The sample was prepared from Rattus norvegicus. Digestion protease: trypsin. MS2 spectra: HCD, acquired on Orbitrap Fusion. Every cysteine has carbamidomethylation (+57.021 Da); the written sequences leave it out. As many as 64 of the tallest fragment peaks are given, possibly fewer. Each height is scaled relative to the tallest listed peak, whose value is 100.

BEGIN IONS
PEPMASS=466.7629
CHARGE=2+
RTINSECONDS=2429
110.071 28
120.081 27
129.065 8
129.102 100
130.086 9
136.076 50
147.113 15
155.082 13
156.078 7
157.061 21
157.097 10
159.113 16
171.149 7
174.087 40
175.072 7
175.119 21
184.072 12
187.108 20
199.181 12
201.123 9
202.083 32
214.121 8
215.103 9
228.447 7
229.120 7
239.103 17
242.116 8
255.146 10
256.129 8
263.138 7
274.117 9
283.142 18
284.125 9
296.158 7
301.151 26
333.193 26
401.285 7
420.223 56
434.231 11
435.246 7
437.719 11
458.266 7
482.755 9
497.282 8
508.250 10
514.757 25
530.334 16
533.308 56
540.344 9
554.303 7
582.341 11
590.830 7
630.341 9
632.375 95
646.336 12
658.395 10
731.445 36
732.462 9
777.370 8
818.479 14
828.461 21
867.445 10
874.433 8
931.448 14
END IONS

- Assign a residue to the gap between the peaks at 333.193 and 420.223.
  The difference is 87.030, which corresponds to serine (S), residue mass 87.032.

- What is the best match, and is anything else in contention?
  NSVVISWK - secure

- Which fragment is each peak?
  y1-H2O	129.102
y1-NH3	130.086
y1	147.113
a2	174.087
b2-H2O	184.072
b2	202.083
b3-H2O	283.142
b3-NH3	284.125
b3	301.151
y2	333.193
y3	420.223
y4	533.308
y5	632.375
y6	731.445
y7	818.479

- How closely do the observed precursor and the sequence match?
  From the calculated m/z, 466.7636, an error of -1.6 ppm follows.

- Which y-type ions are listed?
  y1, y2, y3, y4, y5, y6 and y7.

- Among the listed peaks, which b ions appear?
  b2 and b3.

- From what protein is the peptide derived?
  Titin (Ttn, A0A8I5ZUN3), residues 31063 to 31070.